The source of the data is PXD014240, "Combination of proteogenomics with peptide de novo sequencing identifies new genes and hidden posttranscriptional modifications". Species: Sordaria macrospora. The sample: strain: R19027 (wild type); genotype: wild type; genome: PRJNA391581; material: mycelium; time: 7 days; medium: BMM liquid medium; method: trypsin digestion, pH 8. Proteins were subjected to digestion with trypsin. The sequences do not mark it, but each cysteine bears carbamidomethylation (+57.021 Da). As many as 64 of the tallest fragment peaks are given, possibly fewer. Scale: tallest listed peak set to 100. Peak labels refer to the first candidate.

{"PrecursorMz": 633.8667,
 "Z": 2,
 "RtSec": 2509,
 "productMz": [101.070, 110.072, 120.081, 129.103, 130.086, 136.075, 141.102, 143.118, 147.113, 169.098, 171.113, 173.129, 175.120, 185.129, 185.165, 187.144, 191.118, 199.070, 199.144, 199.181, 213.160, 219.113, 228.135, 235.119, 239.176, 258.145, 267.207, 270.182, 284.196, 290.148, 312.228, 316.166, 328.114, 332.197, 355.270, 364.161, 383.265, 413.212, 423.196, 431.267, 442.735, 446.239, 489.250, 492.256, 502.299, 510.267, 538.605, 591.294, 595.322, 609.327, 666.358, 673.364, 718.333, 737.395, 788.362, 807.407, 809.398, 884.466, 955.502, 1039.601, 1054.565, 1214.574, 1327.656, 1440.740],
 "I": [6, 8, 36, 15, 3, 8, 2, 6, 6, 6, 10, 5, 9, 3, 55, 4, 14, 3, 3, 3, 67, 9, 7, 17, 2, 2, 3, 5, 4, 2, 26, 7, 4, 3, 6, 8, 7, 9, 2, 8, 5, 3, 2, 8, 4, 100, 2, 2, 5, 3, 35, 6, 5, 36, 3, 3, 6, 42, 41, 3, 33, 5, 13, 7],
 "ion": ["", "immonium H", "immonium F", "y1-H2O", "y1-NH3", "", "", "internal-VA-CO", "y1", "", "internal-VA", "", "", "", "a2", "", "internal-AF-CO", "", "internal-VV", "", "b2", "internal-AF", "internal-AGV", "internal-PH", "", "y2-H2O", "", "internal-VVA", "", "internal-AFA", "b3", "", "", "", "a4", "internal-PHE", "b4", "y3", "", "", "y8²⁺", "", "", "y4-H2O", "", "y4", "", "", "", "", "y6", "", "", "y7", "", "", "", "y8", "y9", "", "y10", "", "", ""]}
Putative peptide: LVVAFAGVPHEK
ID confidence: near certain, 99%
Other possibilities: -
Calculated mass: 1265.7132 Da | Mass error: +4.4 ppm | Intensity explained: 80% | Precursor neutral mass: 1265.719 Da